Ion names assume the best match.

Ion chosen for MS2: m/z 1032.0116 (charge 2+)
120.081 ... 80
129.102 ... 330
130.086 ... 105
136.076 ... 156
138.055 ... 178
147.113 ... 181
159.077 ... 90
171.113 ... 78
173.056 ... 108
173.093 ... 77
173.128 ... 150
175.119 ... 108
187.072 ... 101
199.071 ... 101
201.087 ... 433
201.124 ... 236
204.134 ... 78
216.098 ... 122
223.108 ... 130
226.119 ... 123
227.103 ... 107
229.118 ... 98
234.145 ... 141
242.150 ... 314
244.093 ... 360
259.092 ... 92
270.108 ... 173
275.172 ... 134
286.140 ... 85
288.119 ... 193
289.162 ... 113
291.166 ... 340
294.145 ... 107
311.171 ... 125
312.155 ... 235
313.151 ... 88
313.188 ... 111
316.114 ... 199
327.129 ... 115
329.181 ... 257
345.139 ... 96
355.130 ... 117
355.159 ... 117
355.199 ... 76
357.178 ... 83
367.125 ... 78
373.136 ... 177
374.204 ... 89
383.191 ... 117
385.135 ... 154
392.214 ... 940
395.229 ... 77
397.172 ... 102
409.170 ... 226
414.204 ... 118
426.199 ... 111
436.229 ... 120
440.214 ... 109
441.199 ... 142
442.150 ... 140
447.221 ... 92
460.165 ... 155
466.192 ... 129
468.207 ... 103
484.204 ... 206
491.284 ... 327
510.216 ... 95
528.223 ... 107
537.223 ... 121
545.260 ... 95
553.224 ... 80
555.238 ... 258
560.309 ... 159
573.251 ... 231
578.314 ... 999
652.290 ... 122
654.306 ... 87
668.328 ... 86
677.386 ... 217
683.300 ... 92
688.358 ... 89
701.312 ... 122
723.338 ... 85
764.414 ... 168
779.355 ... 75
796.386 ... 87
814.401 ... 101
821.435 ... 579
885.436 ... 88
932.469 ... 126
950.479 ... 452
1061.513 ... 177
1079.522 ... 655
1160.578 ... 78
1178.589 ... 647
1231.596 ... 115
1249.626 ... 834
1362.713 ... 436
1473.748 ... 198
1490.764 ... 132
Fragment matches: 129.102 [y1-H2O], 130.086 [y1-NH3], 147.113 [y1], 159.077 [int TG], 171.113 [int AV], 173.056 [b2], 173.093 [int AE-CO], 173.128 [int SL-CO], 187.072 [int DA], 201.087 [int AE], 201.124 [int SL], 216.098 [a3], 229.118 [int VE], 234.145 [y2], 242.150 [int LQ], 244.093 [b3], 259.092 [int EE], 270.108 [int AES-H2O], 288.119 [int AES], 291.166 [y3], 311.171 [int SLQ-H2O], 313.188 [int QLA], 316.114 [int DAE], 329.181 [int SLQ], 345.139 [a4], 373.136 [b4], 374.204 [y4-H2O], 392.214 [y4], 460.165 [b5], 491.284 [y5], 545.260 [a6], 555.238 [b6-H2O], 560.309 [y6-H2O], 573.251 [b6], 578.314 [y6], 677.386 [y7], 683.300 [b7-H2O], 701.312 [b7], 764.414 [y8], 796.386 [b8-H2O], 814.401 [b8], 821.435 [y9], 885.436 [b9], 932.469 [y10-H2O], 950.479 [y10], 1061.513 [y11-H2O], 1079.522 [y11], 1160.578 [y12-H2O], 1178.589 [y12], 1249.626 [y13], 1362.713 [y14], 1473.748 [y15-NH3], 1490.764 [y15]
Top hit: GDAESLQLAVEEGSVSVTGSK
How sure: 0.99
Modified residues: none
Calculated monoisotopic mass: 2062.0066 Da
Matched intensity: 71%
Backbone bonds with an ion: 19 of 20
From protein: FecR protein domain-containing protein (TDE_1985, Q73L80)
Protein's organism: Treponema denticola
Observed mass: 2062.009 Da
Residues whose order the peaks leave open: G1-D2

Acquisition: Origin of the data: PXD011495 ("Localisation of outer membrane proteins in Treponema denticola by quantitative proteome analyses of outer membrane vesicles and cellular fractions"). In terms of species, the sample is from Treponema denticola ATCC 35405. Conditions of this sample: strain: ATCC 35405. The digest was prepared with trypsin. Acquisition instrument: Q Exactive.